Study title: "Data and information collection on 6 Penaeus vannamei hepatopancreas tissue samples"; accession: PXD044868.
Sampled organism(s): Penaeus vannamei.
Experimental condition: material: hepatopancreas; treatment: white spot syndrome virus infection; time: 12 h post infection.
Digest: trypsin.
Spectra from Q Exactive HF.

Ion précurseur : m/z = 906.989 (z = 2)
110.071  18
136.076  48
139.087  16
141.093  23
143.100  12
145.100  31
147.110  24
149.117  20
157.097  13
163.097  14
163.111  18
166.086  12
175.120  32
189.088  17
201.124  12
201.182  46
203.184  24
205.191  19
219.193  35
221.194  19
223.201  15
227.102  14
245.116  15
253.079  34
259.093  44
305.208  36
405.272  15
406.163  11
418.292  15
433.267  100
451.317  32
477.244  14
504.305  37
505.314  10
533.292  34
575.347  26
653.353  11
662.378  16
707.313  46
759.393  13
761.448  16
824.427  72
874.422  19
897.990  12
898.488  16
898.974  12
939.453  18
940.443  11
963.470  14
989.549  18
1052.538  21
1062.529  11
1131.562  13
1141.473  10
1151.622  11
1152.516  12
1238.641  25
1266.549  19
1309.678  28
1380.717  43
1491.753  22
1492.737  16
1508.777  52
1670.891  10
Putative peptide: [iTRAQ8plex]-QAASVIDSFISQSR 0.99
Mods: an iTRAQ 8-plex tag on the N-terminus; Formula: C71[13C]7H129N22[15N]O26; Intensity explained: 34%; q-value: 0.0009; Protein's organism: Penaeus vannamei; Measured neutral mass: 1811.963 Da
Marked peaks:
  175.120 y1
  405.272 a1
  433.267 b1
  477.244 y4
  504.305 b2
  575.347 b3
  662.378 b4
  761.448 b5
  824.427 y7
  897.990 precursor-H2O++
  898.488 precursor-NH3++
  939.453 y8
  989.549 b7
  1052.538 y9
  1238.641 y11
  1309.678 y12
  1380.717 y13